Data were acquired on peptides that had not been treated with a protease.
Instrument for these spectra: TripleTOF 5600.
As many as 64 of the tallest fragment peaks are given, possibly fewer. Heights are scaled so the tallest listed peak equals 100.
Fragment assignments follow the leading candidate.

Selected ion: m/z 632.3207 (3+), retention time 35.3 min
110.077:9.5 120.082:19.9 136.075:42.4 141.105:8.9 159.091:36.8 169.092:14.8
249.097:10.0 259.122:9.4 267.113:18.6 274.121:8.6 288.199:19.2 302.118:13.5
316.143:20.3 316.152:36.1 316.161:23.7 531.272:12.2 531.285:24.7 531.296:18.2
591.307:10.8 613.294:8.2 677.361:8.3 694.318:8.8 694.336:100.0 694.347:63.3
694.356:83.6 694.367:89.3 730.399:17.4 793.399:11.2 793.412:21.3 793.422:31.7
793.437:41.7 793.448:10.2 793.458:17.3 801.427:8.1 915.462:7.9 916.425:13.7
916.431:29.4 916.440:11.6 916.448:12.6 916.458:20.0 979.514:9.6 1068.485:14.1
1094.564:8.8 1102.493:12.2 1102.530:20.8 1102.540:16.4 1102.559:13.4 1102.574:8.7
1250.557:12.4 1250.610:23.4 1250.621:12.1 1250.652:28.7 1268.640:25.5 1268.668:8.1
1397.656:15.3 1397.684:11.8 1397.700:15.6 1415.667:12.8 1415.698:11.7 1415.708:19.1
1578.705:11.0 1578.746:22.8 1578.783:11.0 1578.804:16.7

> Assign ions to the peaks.
288.20 = y2, 531.29 = y4, 694.36 = y5, 793.42 = y6, 979.51 = y7, 1094.56 = y8, 316.15 = b6²⁺, 730.40 = b7, 801.43 = b8, 916.44 = b9, 1102.53 = b10, 613.29 = b6-H2O, 136.08 = immonium Y, 159.09 = immonium W

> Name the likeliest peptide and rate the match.
DKTQSAVADWVYNELR 99%

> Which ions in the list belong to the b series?
b6, b7, b8, b9 and b10.